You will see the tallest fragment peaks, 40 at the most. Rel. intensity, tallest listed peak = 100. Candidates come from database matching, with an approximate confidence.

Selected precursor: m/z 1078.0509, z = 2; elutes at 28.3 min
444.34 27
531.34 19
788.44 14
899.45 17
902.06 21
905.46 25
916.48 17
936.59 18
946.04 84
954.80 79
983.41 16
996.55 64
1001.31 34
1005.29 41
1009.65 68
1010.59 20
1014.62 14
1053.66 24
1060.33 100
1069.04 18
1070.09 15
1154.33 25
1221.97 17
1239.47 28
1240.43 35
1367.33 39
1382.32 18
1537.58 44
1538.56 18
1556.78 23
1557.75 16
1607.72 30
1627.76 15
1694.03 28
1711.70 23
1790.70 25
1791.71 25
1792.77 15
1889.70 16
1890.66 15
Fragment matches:
444.34: y4
531.34: y5
788.44: y8
899.45: y9-NH3
902.06: b7
916.48: y9
936.59: y17-H2O²⁺
954.80: b17²⁺
983.41: b8-H2O
1001.31: b8
1005.29: b18²⁺
1009.65: y18²⁺
1053.66: y10
1069.04: prec-H2O²⁺
1154.33: y11
1239.47: b10
1367.33: b11
1382.32: y13
1537.58: b13
1538.56: b13 13C
1556.78: y14
1557.75: y14 13C
1607.72: b14-NH3
1627.76: y15
1711.70: b15
1790.70: y16
1889.70: y17 or b17-H2O
Sequence: HKVYAC(pam)EVTHQGLSSPVTK, probability 90%
Mass error: -0.9 ppm
Intensity explained: 62%
Backbone bonds with an ion: 15 of 18
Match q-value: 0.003
Observed mass: 2154.087 Da

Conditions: The sample was taken from Homo sapiens. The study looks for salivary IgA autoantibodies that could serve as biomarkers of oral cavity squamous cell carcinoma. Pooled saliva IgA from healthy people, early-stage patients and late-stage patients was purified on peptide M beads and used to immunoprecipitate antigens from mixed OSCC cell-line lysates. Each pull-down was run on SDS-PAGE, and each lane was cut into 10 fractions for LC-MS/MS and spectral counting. Sample conditions: run type: fraction series; strain: OECM-1 and SCC4 cell lysate (mixed); material: antigens immunoprecipitated with salivary IgA; treatment: pull-down with pooled salivary IgA (peptide M beads); extract: SDS-PAGE in-gel tryptic digest; fraction: gel slice 08. Protein digestion was performed with trypsin. Measured on LTQ Orbitrap XL (CID). Low-resolution MS/MS; allow 0.5 m/z on fragment masses.